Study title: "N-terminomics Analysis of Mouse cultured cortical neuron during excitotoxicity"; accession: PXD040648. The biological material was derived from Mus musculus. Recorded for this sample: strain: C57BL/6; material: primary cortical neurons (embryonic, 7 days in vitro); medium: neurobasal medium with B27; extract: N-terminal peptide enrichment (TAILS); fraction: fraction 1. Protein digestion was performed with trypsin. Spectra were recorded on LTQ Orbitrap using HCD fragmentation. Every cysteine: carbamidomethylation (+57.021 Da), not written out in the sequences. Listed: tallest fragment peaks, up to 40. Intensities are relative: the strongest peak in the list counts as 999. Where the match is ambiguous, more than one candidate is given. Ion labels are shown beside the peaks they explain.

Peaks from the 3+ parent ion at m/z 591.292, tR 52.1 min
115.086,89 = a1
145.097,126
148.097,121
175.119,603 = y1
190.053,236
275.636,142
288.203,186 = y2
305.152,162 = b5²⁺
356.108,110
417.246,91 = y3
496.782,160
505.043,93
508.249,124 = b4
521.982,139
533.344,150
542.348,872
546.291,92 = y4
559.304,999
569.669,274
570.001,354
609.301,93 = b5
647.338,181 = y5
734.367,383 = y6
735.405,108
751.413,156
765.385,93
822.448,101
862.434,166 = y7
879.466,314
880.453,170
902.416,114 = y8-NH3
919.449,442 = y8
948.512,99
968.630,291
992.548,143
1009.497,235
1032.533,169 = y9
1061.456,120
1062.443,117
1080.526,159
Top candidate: (me2)-NEVHTMLGQSTEEIR
P(correct): 90%
Modifications: dimethylation on the N-terminus; Molecular formula: C73H122N22O27S; Share of listed intensity explained: 33%; Bond coverage: 11 of 14; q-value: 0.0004; Protein: Apolipoprotein E (Apoe, P08226); Residues: 130-144; Residues whose order the peaks leave open: N1-H4